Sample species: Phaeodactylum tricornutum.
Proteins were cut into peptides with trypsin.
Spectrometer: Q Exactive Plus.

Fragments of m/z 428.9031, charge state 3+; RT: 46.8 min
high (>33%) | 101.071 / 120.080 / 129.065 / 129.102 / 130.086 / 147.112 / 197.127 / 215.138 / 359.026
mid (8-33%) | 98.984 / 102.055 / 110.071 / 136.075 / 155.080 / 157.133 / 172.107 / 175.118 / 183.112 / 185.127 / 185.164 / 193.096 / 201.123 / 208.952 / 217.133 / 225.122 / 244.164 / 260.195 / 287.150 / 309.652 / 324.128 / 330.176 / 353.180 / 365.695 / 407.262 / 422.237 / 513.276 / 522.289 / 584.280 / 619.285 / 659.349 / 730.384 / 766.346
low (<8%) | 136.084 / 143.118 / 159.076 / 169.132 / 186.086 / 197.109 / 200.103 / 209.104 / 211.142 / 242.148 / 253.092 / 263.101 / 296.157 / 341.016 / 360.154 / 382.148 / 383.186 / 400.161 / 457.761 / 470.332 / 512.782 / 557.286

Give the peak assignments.
147.112: y_1 +K
260.195: y_2 +L
407.262: y_3 +F
522.289: y_4 +D
659.349: y_5 +H
330.176: y_5^2
730.384: y_6 +A
365.695: y_6^2
422.237: y_7^2 +L
129.102: y_1-H2O
130.086: y_1-NH3
512.782: y_9-H2O^2
513.276: y_9-NH3^2
225.122: b_2-H2O
353.180: b_3-H2O
102.055: a_1
215.138: a_2
324.128: int(AHD)
400.161: int(HDF)
101.071: imm(Q)
110.071: imm(H)
120.080: imm(F)

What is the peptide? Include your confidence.
1. EIQALAHDFLK, probability 99%

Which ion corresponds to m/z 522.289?
The signal at m/z 522.289 is annotated y_4: the last 4 residues (DFLK), charge 1+.

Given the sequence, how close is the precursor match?
The deviation from the calculated m/z of 428.9031 is +0.1 ppm.

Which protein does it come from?
RNA helicase (PTTT1_LOCUS30319, A0A8J9S9X0), residues 331 to 341.